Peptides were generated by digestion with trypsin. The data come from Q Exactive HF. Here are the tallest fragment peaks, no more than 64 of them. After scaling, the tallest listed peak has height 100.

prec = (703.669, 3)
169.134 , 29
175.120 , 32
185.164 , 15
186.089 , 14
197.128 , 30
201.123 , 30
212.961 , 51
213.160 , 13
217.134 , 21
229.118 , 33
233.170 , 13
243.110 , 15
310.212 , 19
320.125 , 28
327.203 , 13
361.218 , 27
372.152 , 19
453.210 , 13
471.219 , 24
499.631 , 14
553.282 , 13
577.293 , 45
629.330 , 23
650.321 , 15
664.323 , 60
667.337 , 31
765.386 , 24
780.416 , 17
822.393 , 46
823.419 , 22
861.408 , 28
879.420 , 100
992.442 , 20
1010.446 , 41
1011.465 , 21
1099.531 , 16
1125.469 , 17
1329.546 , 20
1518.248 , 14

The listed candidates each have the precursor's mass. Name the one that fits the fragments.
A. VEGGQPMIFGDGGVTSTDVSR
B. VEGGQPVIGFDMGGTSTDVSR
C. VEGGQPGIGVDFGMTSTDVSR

Option B: VEGGQPVIGFDMGGTSTDVSR. Matched b and y fragment ions: 7 for A, 14 for B and 7 for C.

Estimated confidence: firm, 99%
Assignments: 175.120 = y1, 361.218 = y3, 577.293 = y5, 664.323 = y6, 765.386 = y7, 822.393 = y8, 879.420 = y9, 1010.446 = y10, 1125.469 = y11, 229.118 = b2, 471.219 = b5, 667.337 = b7, 780.416 = b8, 1099.531 = b11, 861.408 = y9-18, 992.442 = y10-18, 453.210 = b5-18, 650.321 = b7-17, 201.123 = a2, 169.134 = internal PV-28, 185.164 = internal VI-28, 197.128 = internal PV, 213.160 = internal VI, 243.110 = internal GGQ, 310.212 = internal PVI, 320.125 = internal GFD, 372.152 = internal EGGQ, 629.330 = internal PVIGFD